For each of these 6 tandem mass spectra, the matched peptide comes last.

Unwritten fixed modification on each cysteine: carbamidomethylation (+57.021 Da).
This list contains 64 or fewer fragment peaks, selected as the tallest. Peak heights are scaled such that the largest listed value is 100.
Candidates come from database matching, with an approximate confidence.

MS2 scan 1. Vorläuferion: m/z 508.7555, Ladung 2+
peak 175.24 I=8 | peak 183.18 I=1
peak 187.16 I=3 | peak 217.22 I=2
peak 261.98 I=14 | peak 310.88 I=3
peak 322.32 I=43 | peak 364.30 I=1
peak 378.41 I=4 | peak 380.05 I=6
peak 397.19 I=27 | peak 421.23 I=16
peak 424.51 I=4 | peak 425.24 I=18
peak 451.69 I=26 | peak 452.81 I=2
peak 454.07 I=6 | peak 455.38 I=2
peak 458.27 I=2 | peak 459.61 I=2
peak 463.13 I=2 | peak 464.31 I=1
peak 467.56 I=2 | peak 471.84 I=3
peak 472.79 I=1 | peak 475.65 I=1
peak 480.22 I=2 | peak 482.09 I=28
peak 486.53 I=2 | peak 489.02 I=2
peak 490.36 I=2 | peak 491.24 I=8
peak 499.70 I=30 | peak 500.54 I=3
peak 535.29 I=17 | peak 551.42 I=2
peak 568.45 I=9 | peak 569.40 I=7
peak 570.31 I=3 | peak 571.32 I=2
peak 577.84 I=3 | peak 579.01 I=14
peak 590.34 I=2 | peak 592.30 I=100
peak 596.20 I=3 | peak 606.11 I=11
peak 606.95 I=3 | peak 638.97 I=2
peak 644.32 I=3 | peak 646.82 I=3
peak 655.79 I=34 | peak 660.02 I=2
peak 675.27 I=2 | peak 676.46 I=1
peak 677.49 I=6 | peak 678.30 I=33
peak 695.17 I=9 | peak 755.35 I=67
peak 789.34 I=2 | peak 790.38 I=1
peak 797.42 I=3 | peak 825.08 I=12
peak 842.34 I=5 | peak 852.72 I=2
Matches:
- GGFYGNVFR - very strong
Share of listed intensity explained: 70%
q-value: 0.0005
Fragment assignments:
peak 175.24 I=8 "y(1)" | peak 183.18 I=1 "unknown"
peak 187.16 I=3 "unknown" | peak 217.22 I=2 "unknown"
peak 261.98 I=14 "b(3)" | peak 310.88 I=3 "unknown"
peak 322.32 I=43 "y(2)" | peak 364.30 I=1 "unknown"
peak 378.41 I=4 "y(6)++" | peak 380.05 I=6 "unknown"
peak 397.19 I=27 "a(4)" | peak 421.23 I=16 "y(3)"
peak 424.51 I=4 "unknown" | peak 425.24 I=18 "b(4)"
peak 451.69 I=26 "y(7)++" | peak 452.81 I=2 "unknown"
peak 454.07 I=6 "unknown" | peak 455.38 I=2 "unknown"
peak 458.27 I=2 "unknown" | peak 459.61 I=2 "unknown"
peak 463.13 I=2 "unknown" | peak 464.31 I=1 "unknown"
peak 467.56 I=2 "unknown" | peak 471.84 I=3 "unknown"
peak 472.79 I=1 "unknown" | peak 475.65 I=1 "unknown"
peak 480.22 I=2 "y(8)++" | peak 482.09 I=28 "b(5)"
peak 486.53 I=2 "unknown" | peak 489.02 I=2 "unknown"
peak 490.36 I=2 "unknown" | peak 491.24 I=8 "unknown"
peak 499.70 I=30 "prec-H2O++" | peak 500.54 I=3 "unknown"
peak 535.29 I=17 "y(4)" | peak 551.42 I=2 "unknown"
peak 568.45 I=9 "unknown" | peak 569.40 I=7 "unknown"
peak 570.31 I=3 "unknown" | peak 571.32 I=2 "unknown"
peak 577.84 I=3 "unknown" | peak 579.01 I=14 "unknown"
peak 590.34 I=2 "unknown" | peak 592.30 I=100 "y(5)"
peak 596.20 I=3 "b(6)" | peak 606.11 I=11 "unknown"
peak 606.95 I=3 "unknown" | peak 638.97 I=2 "unknown"
peak 644.32 I=3 "unknown" | peak 646.82 I=3 "unknown"
peak 655.79 I=34 "unknown" | peak 660.02 I=2 "unknown"
peak 675.27 I=2 "unknown" | peak 676.46 I=1 "unknown"
peak 677.49 I=6 "unknown" | peak 678.30 I=33 "b(7)-NH3"
peak 695.17 I=9 "b(7)" | peak 755.35 I=67 "y(6)"
peak 789.34 I=2 "unknown" | peak 790.38 I=1 "unknown"
peak 797.42 I=3 "unknown" | peak 825.08 I=12 "unknown"
peak 842.34 I=5 "b(8)" | peak 852.72 I=2 "unknown"

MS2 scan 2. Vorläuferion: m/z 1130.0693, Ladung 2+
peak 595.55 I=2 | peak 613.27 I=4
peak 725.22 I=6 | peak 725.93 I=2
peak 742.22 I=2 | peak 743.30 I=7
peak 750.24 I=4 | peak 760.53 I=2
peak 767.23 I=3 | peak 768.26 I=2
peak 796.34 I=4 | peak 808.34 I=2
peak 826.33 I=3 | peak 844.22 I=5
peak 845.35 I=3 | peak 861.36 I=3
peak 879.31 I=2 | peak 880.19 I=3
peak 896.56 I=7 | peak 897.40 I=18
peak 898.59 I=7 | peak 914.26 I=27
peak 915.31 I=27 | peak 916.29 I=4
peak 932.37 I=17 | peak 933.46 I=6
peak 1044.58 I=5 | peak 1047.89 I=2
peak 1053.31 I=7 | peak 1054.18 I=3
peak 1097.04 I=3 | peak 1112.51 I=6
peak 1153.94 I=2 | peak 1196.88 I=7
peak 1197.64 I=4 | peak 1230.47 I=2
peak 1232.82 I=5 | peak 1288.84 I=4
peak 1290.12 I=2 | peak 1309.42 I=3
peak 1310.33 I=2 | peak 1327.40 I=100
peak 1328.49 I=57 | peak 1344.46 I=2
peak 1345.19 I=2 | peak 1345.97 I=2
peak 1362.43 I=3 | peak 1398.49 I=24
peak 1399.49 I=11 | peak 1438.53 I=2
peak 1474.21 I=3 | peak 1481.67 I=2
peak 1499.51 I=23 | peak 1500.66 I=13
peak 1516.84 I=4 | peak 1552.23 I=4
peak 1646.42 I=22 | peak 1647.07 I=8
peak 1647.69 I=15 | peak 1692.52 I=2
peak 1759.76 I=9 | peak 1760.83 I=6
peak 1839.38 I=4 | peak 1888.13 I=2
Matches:
- GNSLQIFTAPWFTAGTFLCK - very strong
Share of listed intensity explained: 78%
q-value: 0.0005
Fragment assignments:
peak 595.55 I=2 "unknown" | peak 613.27 I=4 "b(6)"
peak 725.22 I=6 "y(6)" | peak 725.93 I=2 "unknown"
peak 742.22 I=2 "b(7)-H2O" | peak 743.30 I=7 "b(7)-NH3"
peak 750.24 I=4 "y(13)++" | peak 760.53 I=2 "unknown"
peak 767.23 I=3 "unknown" | peak 768.26 I=2 "unknown"
peak 796.34 I=4 "y(7)" | peak 808.34 I=2 "unknown"
peak 826.33 I=3 "unknown" | peak 844.22 I=5 "b(8)-NH3"
peak 845.35 I=3 "b(8)-NH3 iso1" | peak 861.36 I=3 "b(8)"
peak 879.31 I=2 "y(8)-H2O" | peak 880.19 I=3 "unknown"
peak 896.56 I=7 "unknown" | peak 897.40 I=18 "y(8)"
peak 898.59 I=7 "y(8) iso1" | peak 914.26 I=27 "b(9)-H2O"
peak 915.31 I=27 "b(9)-NH3" | peak 916.29 I=4 "b(9)-NH3 iso1"
peak 932.37 I=17 "b(9)" | peak 933.46 I=6 "b(9) iso1"
peak 1044.58 I=5 "unknown" | peak 1047.89 I=2 "unknown"
peak 1053.31 I=7 "unknown" | peak 1054.18 I=3 "unknown"
peak 1097.04 I=3 "unknown" | peak 1112.51 I=6 "unknown"
peak 1153.94 I=2 "unknown" | peak 1196.88 I=7 "unknown"
peak 1197.64 I=4 "unknown" | peak 1230.47 I=2 "y(10)"
peak 1232.82 I=5 "unknown" | peak 1288.84 I=4 "unknown"
peak 1290.12 I=2 "unknown" | peak 1309.42 I=3 "y(11)-H2O"
peak 1310.33 I=2 "y(11)-H2O iso1" | peak 1327.40 I=100 "y(11)"
peak 1328.49 I=57 "y(11) iso1" | peak 1344.46 I=2 "b(12)-H2O"
peak 1345.19 I=2 "unknown" | peak 1345.97 I=2 "unknown"
peak 1362.43 I=3 "b(12)" | peak 1398.49 I=24 "y(12)"
peak 1399.49 I=11 "y(12) iso1" | peak 1438.53 I=2 "unknown"
peak 1474.21 I=3 "unknown" | peak 1481.67 I=2 "y(13)-H2O"
peak 1499.51 I=23 "y(13)" | peak 1500.66 I=13 "y(13) iso1"
peak 1516.84 I=4 "unknown" | peak 1552.23 I=4 "unknown"
peak 1646.42 I=22 "y(14)" | peak 1647.07 I=8 "unknown"
peak 1647.69 I=15 "unknown" | peak 1692.52 I=2 "b(16)"
peak 1759.76 I=9 "y(15)" | peak 1760.83 I=6 "y(15) iso1"
peak 1839.38 I=4 "unknown" | peak 1888.13 I=2 "unknown"

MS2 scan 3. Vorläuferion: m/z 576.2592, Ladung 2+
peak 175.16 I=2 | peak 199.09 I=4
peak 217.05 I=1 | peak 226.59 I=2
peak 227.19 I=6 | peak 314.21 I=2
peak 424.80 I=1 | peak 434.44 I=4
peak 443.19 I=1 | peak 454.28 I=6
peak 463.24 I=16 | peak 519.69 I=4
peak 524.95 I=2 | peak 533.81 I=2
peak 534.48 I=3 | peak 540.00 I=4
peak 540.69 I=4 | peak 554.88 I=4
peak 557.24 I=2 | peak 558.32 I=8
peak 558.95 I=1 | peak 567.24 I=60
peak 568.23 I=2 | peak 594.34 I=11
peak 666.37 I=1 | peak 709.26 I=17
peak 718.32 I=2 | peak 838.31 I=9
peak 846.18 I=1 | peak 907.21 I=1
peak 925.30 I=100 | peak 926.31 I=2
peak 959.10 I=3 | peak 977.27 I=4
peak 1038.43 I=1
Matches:
- LLSEDCCVR - very strong
Share of listed intensity explained: 85%
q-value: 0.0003
Fragment assignments:
peak 175.16 I=2 "y(1)" | peak 199.09 I=4 "a(2)"
peak 217.05 I=1 "unknown" | peak 226.59 I=2 "unknown"
peak 227.19 I=6 "b(2)" | peak 314.21 I=2 "b(3)"
peak 424.80 I=1 "unknown" | peak 434.44 I=4 "unknown"
peak 443.19 I=1 "unknown" | peak 454.28 I=6 "y(7)-H2O++"
peak 463.24 I=16 "y(7)++" | peak 519.69 I=4 "y(8)++"
peak 524.95 I=2 "unknown" | peak 533.81 I=2 "unknown"
peak 534.48 I=3 "unknown" | peak 540.00 I=4 "unknown"
peak 540.69 I=4 "unknown" | peak 554.88 I=4 "unknown"
peak 557.24 I=2 "unknown" | peak 558.32 I=8 "b(5)"
peak 558.95 I=1 "unknown" | peak 567.24 I=60 "prec-H2O++"
peak 568.23 I=2 "unknown" | peak 594.34 I=11 "y(4)"
peak 666.37 I=1 "unknown" | peak 709.26 I=17 "y(5)"
peak 718.32 I=2 "b(6)" | peak 838.31 I=9 "y(6)"
peak 846.18 I=1 "unknown" | peak 907.21 I=1 "unknown"
peak 925.30 I=100 "y(7)" | peak 926.31 I=2 "y(7) iso1"
peak 959.10 I=3 "unknown" | peak 977.27 I=4 "unknown"
peak 1038.43 I=1 "unknown"

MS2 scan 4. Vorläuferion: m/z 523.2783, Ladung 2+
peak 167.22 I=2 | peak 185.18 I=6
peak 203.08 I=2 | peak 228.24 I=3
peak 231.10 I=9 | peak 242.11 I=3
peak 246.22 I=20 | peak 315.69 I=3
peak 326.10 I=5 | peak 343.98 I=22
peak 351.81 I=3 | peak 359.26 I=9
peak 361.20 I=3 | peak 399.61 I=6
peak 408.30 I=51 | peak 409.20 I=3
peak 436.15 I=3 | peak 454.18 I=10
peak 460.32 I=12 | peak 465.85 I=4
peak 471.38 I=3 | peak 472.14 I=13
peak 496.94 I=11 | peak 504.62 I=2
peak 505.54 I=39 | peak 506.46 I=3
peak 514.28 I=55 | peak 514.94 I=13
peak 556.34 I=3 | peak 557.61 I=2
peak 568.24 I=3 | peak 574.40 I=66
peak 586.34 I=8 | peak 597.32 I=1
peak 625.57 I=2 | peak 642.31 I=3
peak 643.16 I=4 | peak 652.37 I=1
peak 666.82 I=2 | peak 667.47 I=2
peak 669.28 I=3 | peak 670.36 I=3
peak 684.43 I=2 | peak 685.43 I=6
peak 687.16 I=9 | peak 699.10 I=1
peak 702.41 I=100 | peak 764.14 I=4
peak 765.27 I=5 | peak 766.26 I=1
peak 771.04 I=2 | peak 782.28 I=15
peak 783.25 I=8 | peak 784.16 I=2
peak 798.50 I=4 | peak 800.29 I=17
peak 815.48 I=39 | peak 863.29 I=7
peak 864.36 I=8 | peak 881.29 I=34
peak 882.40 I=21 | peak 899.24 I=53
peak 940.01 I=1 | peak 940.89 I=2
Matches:
- DDLQNTIVK - very strong
Share of listed intensity explained: 77%
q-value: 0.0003
Taxon: Oryza sativa
Fragment assignments:
peak 167.22 I=2 "unknown" | peak 185.18 I=6 "unknown"
peak 203.08 I=2 "a(2)" | peak 228.24 I=3 "y(2)-H2O"
peak 231.10 I=9 "b(2)" | peak 242.11 I=3 "unknown"
peak 246.22 I=20 "y(2)" | peak 315.69 I=3 "unknown"
peak 326.10 I=5 "b(3)-H2O" | peak 343.98 I=22 "b(3)"
peak 351.81 I=3 "y(6)++" | peak 359.26 I=9 "y(3)"
peak 361.20 I=3 "unknown" | peak 399.61 I=6 "unknown"
peak 408.30 I=51 "y(7)++" | peak 409.20 I=3 "unknown"
peak 436.15 I=3 "unknown" | peak 454.18 I=10 "b(4)-H2O"
peak 460.32 I=12 "y(4)" | peak 465.85 I=4 "y(8)++"
peak 471.38 I=3 "unknown" | peak 472.14 I=13 "b(4)"
peak 496.94 I=11 "unknown" | peak 504.62 I=2 "unknown"
peak 505.54 I=39 "unknown" | peak 506.46 I=3 "unknown"
peak 514.28 I=55 "prec-H2O++" | peak 514.94 I=13 "unknown"
peak 556.34 I=3 "y(5)-H2O" | peak 557.61 I=2 "unknown"
peak 568.24 I=3 "b(5)-H2O" | peak 574.40 I=66 "y(5)"
peak 586.34 I=8 "b(5)" | peak 597.32 I=1 "unknown"
peak 625.57 I=2 "unknown" | peak 642.31 I=3 "unknown"
peak 643.16 I=4 "unknown" | peak 652.37 I=1 "unknown"
peak 666.82 I=2 "unknown" | peak 667.47 I=2 "unknown"
peak 669.28 I=3 "b(6)-H2O" | peak 670.36 I=3 "unknown"
peak 684.43 I=2 "y(6)-H2O" | peak 685.43 I=6 "y(6)-NH3"
peak 687.16 I=9 "b(6)" | peak 699.10 I=1 "unknown"
peak 702.41 I=100 "y(6)" | peak 764.14 I=4 "unknown"
peak 765.27 I=5 "unknown" | peak 766.26 I=1 "unknown"
peak 771.04 I=2 "unknown" | peak 782.28 I=15 "b(7)-H2O"
peak 783.25 I=8 "unknown" | peak 784.16 I=2 "unknown"
peak 798.50 I=4 "y(7)-NH3" | peak 800.29 I=17 "b(7)"
peak 815.48 I=39 "y(7)" | peak 863.29 I=7 "unknown"
peak 864.36 I=8 "unknown" | peak 881.29 I=34 "b(8)-H2O"
peak 882.40 I=21 "unknown" | peak 899.24 I=53 "b(8)"
peak 940.01 I=1 "unknown" | peak 940.89 I=2 "unknown"

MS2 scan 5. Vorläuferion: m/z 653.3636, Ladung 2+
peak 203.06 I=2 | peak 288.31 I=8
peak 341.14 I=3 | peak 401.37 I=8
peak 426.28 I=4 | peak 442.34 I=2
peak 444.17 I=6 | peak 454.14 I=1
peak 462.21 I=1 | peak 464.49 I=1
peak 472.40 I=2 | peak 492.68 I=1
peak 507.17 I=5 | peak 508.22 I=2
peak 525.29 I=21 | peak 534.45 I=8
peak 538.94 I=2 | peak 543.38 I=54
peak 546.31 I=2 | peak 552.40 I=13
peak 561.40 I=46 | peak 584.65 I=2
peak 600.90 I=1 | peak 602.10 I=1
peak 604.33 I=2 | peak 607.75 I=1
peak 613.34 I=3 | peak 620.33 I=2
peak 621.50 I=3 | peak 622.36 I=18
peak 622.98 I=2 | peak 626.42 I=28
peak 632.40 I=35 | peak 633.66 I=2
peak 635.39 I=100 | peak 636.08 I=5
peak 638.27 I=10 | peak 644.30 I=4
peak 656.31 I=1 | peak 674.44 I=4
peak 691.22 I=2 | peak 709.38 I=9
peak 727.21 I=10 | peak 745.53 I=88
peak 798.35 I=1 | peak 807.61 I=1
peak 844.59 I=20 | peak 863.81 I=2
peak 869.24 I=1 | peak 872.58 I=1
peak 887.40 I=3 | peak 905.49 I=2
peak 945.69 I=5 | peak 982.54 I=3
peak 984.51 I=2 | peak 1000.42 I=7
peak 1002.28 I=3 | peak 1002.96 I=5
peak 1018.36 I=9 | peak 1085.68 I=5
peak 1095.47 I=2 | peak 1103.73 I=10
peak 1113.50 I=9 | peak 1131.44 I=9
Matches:
- TTTGTVIACLLR - very strong
Share of listed intensity explained: 49%
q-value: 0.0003
Fragment assignments:
peak 203.06 I=2 "unknown" | peak 288.31 I=8 "y(2)"
peak 341.14 I=3 "unknown" | peak 401.37 I=8 "y(3)"
peak 426.28 I=4 "unknown" | peak 442.34 I=2 "unknown"
peak 444.17 I=6 "b(5)-H2O" | peak 454.14 I=1 "unknown"
peak 462.21 I=1 "unknown" | peak 464.49 I=1 "unknown"
peak 472.40 I=2 "unknown" | peak 492.68 I=1 "unknown"
peak 507.17 I=5 "unknown" | peak 508.22 I=2 "unknown"
peak 525.29 I=21 "unknown" | peak 534.45 I=8 "unknown"
peak 538.94 I=2 "unknown" | peak 543.38 I=54 "y(4)-H2O or b(6)-H2O"
peak 546.31 I=2 "unknown" | peak 552.40 I=13 "y(10)++"
peak 561.40 I=46 "y(4) or b(6)" | peak 584.65 I=2 "unknown"
peak 600.90 I=1 "unknown" | peak 602.10 I=1 "unknown"
peak 604.33 I=2 "unknown" | peak 607.75 I=1 "unknown"
peak 613.34 I=3 "unknown" | peak 620.33 I=2 "unknown"
peak 621.50 I=3 "unknown" | peak 622.36 I=18 "unknown"
peak 622.98 I=2 "unknown" | peak 626.42 I=28 "unknown"
peak 632.40 I=35 "y(5)" | peak 633.66 I=2 "unknown"
peak 635.39 I=100 "unknown" | peak 636.08 I=5 "unknown"
peak 638.27 I=10 "unknown" | peak 644.30 I=4 "unknown"
peak 656.31 I=1 "unknown" | peak 674.44 I=4 "b(7)"
peak 691.22 I=2 "unknown" | peak 709.38 I=9 "unknown"
peak 727.21 I=10 "unknown" | peak 745.53 I=88 "y(6)"
peak 798.35 I=1 "unknown" | peak 807.61 I=1 "unknown"
peak 844.59 I=20 "y(7)" | peak 863.81 I=2 "unknown"
peak 869.24 I=1 "unknown" | peak 872.58 I=1 "unknown"
peak 887.40 I=3 "b(9)-H2O" | peak 905.49 I=2 "b(9)"
peak 945.69 I=5 "y(8)" | peak 982.54 I=3 "unknown"
peak 984.51 I=2 "unknown" | peak 1000.42 I=7 "unknown"
peak 1002.28 I=3 "unknown" | peak 1002.96 I=5 "unknown"
peak 1018.36 I=9 "unknown" | peak 1085.68 I=5 "y(10)-H2O"
peak 1095.47 I=2 "unknown" | peak 1103.73 I=10 "y(10)"
peak 1113.50 I=9 "unknown" | peak 1131.44 I=9 "unknown"

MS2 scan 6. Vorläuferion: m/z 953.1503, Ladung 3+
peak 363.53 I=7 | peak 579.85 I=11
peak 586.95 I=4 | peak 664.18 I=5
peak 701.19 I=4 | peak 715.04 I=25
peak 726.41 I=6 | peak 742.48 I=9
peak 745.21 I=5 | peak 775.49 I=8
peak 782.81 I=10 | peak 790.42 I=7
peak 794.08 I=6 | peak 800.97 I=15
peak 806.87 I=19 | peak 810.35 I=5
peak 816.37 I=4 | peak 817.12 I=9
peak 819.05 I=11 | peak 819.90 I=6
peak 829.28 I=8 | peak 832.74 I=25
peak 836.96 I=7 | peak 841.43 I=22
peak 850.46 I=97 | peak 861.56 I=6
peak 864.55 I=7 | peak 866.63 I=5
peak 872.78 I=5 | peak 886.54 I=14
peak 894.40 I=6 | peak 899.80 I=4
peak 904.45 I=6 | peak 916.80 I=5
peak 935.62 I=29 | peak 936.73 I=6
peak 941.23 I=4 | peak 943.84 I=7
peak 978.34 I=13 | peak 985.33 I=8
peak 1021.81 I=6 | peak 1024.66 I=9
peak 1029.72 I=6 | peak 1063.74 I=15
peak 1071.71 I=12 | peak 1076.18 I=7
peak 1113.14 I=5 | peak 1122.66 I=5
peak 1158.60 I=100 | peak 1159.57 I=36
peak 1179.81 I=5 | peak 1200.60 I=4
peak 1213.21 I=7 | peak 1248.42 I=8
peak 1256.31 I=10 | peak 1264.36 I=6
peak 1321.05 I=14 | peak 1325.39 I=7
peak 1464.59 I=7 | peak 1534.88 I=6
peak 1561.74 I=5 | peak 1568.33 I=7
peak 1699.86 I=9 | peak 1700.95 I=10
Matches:
- LSGVTADGQGVKVESTAVPSASTPDVADAK - strong
Share of listed intensity explained: 53%
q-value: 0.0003
Fragment assignments:
peak 363.53 I=7 "unknown" | peak 579.85 I=11 "y(12)++"
peak 586.95 I=4 "unknown" | peak 664.18 I=5 "unknown"
peak 701.19 I=4 "b(8)" | peak 715.04 I=25 "b(15)++"
peak 726.41 I=6 "unknown" | peak 742.48 I=9 "unknown"
peak 745.21 I=5 "unknown" | peak 775.49 I=8 "unknown"
peak 782.81 I=10 "unknown" | peak 790.42 I=7 "unknown"
peak 794.08 I=6 "unknown" | peak 800.97 I=15 "b(17)++ or y(25)+++"
peak 806.87 I=19 "unknown" | peak 810.35 I=5 "unknown"
peak 816.37 I=4 "y(8)" | peak 817.12 I=9 "unknown"
peak 819.05 I=11 "unknown" | peak 819.90 I=6 "unknown"
peak 829.28 I=8 "b(9)" | peak 832.74 I=25 "unknown"
peak 836.96 I=7 "unknown" | peak 841.43 I=22 "b(18)-H2O++"
peak 850.46 I=97 "b(18)++" | peak 861.56 I=6 "unknown"
peak 864.55 I=7 "unknown" | peak 866.63 I=5 "unknown"
peak 872.78 I=5 "y(18)++" | peak 886.54 I=14 "b(10) or y(28)+++"
peak 894.40 I=6 "unknown" | peak 899.80 I=4 "unknown"
peak 904.45 I=6 "unknown" | peak 916.80 I=5 "unknown"
peak 935.62 I=29 "unknown" | peak 936.73 I=6 "unknown"
peak 941.23 I=4 "unknown" | peak 943.84 I=7 "unknown"
peak 978.34 I=13 "b(21)++" | peak 985.33 I=8 "b(11)"
peak 1021.81 I=6 "b(22)++" | peak 1024.66 I=9 "unknown"
peak 1029.72 I=6 "unknown" | peak 1063.74 I=15 "unknown"
peak 1071.71 I=12 "unknown" | peak 1076.18 I=7 "unknown"
peak 1113.14 I=5 "unknown" | peak 1122.66 I=5 "unknown"
peak 1158.60 I=100 "y(12)" | peak 1159.57 I=36 "y(12) iso1"
peak 1179.81 I=5 "unknown" | peak 1200.60 I=4 "y(25)++"
peak 1213.21 I=7 "unknown" | peak 1248.42 I=8 "unknown"
peak 1256.31 I=10 "unknown" | peak 1264.36 I=6 "unknown"
peak 1321.05 I=14 "b(28)++" | peak 1325.39 I=7 "unknown"
peak 1464.59 I=7 "unknown" | peak 1534.88 I=6 "unknown"
peak 1561.74 I=5 "unknown" | peak 1568.33 I=7 "unknown"
peak 1699.86 I=9 "b(18)" | peak 1700.95 I=10 "b(18) iso1"

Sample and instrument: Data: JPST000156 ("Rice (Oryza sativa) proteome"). Sample organism: Oryza sativa. Digestion of the proteins employed trypsin. Instrument used: LTQ Orbitrap. MS2 resolution: low (0.5 m/z tolerance).